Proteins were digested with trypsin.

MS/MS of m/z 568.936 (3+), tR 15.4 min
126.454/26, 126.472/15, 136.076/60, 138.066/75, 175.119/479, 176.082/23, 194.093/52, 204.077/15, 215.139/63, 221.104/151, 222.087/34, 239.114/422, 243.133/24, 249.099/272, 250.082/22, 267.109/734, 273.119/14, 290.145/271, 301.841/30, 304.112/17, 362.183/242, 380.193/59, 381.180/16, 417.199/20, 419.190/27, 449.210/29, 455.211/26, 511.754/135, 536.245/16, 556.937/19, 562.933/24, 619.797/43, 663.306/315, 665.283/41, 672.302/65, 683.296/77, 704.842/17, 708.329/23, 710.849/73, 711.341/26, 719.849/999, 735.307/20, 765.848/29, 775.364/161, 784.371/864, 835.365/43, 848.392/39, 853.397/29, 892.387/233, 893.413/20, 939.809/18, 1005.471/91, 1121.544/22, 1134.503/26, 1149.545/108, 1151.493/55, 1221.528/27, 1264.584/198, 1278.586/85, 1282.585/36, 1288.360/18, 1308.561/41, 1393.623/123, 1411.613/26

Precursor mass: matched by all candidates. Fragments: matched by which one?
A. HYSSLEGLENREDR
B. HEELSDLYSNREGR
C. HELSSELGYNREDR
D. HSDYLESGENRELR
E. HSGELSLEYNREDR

C; HELSSELGYNREDR.

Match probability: 99%
Matched peaks:
  136.08 Y immonium
  175.12 y1
  215.14 int. EL-CO
  239.11 a2
  243.13 int. EL
  249.10 b2-H2O
  267.11 b2
  273.12 y2-NH3
  290.15 y2
  304.11 int. SSE
  362.18 b3-H2O
  380.19 b3
  417.20 int. ELSS
  419.19 y3
  449.21 b4-H2O
  455.21 y7^2+
  511.75 y8^2+
  536.25 b5-H2O
  562.93 precursor-H2O^3+
  619.80 y10^2+
  663.31 y11^2+
  665.28 b6-H2O
  672.30 y5-NH3
  683.30 b6
  708.33 b12^2+
  710.85 y12-H2O^2+
  711.34 y12-NH3^2+
  719.85 y12^2+
  765.85 b13^2+
  775.36 y13-H2O^2+
  784.37 y13^2+
  835.37 y6-NH3
  853.40 b8
  892.39 y7-NH3
  1005.47 y8-NH3